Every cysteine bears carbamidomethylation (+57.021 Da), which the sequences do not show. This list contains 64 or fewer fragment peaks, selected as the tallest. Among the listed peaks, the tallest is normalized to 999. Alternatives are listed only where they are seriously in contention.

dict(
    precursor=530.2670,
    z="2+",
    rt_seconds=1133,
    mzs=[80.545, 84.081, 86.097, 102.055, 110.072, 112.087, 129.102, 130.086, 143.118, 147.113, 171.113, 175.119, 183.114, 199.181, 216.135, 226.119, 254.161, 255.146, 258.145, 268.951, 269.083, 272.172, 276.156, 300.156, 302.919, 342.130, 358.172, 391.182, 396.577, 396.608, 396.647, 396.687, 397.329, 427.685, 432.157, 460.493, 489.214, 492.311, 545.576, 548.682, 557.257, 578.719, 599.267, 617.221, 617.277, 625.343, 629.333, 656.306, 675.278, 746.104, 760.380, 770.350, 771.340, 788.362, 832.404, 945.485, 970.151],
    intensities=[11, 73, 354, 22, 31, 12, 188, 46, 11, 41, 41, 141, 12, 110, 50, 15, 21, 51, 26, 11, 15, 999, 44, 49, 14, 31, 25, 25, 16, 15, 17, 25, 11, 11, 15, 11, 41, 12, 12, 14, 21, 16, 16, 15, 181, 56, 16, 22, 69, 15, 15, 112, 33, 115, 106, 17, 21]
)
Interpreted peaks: 272.172 is y2; 86.097 is imm L/I; 175.119 is y1; 788.362 is b7; 770.350 is b7-H2O; 84.081 is imm K-NH3; 255.146 is y2-NH3; 300.156 is b3; 489.214 is internal MNKD; 171.113 is b2; 771.340 is b7-NH3; 358.172 is internal NKD; 656.306 is b6-NH3; 102.055 is imm E; 254.161 is y2-H2O; 629.333 is y5; 432.157 is internal GEMN; 760.380 is y6; 112.087 is imm R-NH3; 143.118 is a2
Likeliest peptide: IGEMNKDPR
Estimated confidence: secure, 99%
Formula: C43H74N14O15S | Calculated mass: 1058.5179 Da | Precursor error: +1.5 ppm | Bond coverage: 5 of 8 | Protein match: Outer membrane protein assembly factor BamD (bamD, A0A0B7GQF7) | Location: 220-228 | Precursor neutral mass: 1058.519 Da | Order taken from the database: I1-G2, N5-D7

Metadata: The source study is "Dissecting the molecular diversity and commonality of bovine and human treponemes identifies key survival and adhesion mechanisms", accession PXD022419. Conditions of this sample: organism: Treponema phagedenis; material: cell pellet. Digestion enzyme: trypsin. Data were collected on Q Exactive.